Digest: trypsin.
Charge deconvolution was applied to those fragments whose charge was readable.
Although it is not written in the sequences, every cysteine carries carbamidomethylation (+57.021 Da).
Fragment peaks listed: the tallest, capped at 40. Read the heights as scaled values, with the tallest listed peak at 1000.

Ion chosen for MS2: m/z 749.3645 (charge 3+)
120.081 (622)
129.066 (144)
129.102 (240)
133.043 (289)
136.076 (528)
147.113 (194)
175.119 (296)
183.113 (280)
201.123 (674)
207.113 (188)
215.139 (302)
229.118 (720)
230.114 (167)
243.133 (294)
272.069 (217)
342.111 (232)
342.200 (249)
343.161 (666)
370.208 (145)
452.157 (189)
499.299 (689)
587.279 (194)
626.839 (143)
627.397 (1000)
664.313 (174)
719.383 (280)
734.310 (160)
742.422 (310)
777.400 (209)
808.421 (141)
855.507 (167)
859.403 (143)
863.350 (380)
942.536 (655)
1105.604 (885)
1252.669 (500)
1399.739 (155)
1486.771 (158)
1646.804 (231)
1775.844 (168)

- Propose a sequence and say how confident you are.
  {"LDLEECSFFYSLDKPNLR": 0.99}

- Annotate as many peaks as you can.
  imm. F = 120.081; imm. C(cam) = 133.043; imm. Y = 136.076; y1 = 175.119; a2 = 201.123; LE-CO internal = 215.139; b2 = 229.118; LE internal = 243.133; b3 = 342.200; y4 = 499.299; y10(2+) = 626.839; y5 = 627.397; y6 = 742.422; y7 = 855.507; y8 = 942.536; y9 = 1105.604; y10 = 1252.669; y11 = 1399.739; y12 = 1486.771; y13 = 1646.804; y14 = 1775.844

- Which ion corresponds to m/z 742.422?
  It is y6 at m/z 742.422: the last 6 residues (DKPNLR), charge 1+.

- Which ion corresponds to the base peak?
  The ion y5 gives the peak at m/z 627.397; it corresponds to the last 5 residues (KPNLR), charge 1+.

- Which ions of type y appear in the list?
  y1, y4, y5, y6, y7, y8, y9, y10, y11, y12, y13 and y14.

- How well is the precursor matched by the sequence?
  The calculated m/z comes out at 749.3648, for an error of -0.4 ppm.